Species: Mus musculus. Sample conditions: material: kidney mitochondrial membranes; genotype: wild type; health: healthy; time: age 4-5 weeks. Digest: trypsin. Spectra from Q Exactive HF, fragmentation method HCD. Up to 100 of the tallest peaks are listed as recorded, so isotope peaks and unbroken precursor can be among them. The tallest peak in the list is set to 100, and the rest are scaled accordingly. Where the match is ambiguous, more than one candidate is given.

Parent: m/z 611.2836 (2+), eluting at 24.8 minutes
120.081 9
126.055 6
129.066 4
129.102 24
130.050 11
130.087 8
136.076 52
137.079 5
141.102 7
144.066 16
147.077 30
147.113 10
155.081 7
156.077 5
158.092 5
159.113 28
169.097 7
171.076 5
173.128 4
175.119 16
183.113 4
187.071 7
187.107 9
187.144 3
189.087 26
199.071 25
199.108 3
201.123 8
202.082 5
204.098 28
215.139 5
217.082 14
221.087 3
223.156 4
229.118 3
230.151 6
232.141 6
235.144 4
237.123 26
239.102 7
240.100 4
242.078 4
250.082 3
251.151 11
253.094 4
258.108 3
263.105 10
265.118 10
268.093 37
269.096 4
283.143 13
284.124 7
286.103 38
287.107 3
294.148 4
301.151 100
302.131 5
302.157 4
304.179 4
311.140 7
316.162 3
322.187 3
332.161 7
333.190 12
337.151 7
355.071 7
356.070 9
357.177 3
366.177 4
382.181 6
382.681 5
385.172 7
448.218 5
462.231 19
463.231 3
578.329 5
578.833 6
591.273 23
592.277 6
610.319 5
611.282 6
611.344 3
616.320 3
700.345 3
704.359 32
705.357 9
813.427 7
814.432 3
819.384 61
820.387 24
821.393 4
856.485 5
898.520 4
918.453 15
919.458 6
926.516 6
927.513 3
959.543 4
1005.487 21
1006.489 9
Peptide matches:
* DTSVDLEETGR [99%]
Mods: none
Chemical formula: C48H80N14O23
Monoisotopic mass: 1220.5521 Da
Mass error: +0.5 ppm
Bonds covered: 9 of 10
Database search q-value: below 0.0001
Protein match: ATP synthase F(1) complex subunit alpha, mitochondrial (Atp5f1a, Q03265)
Residues: 63-73
Measured neutral mass: 1220.553 Da
Order not shown by the fragments: D1-T2
Labelled peaks: [(158.09, "y1-NH3"), (175.12, "y1"), (189.09, "a2"), (199.07, "b2-H2O"), (217.08, "b2"), (232.14, "y2"), (286.10, "b3-H2O"), (287.11, "b3-H2O M+1"), (316.16, "y3-NH3"), (333.19, "y3"), (385.17, "b4-H2O"), (462.23, "y4"), (463.23, "y4 M+1"), (591.27, "y5"), (592.28, "y5 M+1"), (611.28, "parent^2"), (704.36, "y6"), (705.36, "y6 M+1"), (819.38, "y7"), (820.39, "y7 M+1"), (821.39, "y7 M+2"), (918.45, "y8"), (919.46, "y8 M+1"), (1005.49, "y9"), (1006.49, "y9 M+1")]